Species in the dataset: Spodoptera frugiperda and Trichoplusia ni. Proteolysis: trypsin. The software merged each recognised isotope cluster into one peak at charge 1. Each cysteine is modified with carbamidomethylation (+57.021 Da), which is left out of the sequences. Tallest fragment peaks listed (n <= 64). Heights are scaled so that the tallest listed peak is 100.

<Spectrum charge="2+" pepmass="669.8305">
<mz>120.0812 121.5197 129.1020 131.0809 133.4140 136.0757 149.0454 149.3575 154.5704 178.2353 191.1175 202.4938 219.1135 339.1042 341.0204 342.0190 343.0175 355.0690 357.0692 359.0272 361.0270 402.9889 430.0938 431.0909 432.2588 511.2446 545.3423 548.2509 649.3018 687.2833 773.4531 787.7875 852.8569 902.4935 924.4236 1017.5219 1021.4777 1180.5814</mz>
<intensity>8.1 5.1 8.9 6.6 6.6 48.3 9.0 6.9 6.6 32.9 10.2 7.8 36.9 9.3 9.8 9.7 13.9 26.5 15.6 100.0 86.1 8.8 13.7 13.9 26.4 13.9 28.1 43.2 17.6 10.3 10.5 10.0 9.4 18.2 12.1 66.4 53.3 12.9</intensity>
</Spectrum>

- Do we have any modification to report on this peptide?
  No modification to report.

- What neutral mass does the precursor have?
  1337.646 Da = 2 × (m/z − 1.00728).

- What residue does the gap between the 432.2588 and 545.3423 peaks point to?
  The gap comes to 113.0835. The residue that fits is leucine or isoleucine (L/I), residue mass 113.0841.

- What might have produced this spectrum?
  GTYDEDLLLGSR
P(correct): 99%
Could also be: nothing close

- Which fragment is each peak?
  432.2588 [y_4], 545.3423 [y_5], 773.4531 [y_7], 902.4935 [y_8], 1017.5219 [y_9], 1180.5814 [y_10], 131.0809 [a_2], 136.0757 [Imm-Y]

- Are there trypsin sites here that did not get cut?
  No, none.

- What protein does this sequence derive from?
  Uncharacterized protein LOC118262565 isoform X1 (LOC118262565, A0A9R0DUZ4, Spodoptera frugiperda), residues 690 to 701 (other genes whose proteins hold it: 2).

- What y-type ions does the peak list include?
  y4, y5, y7, y8, y9 and y10.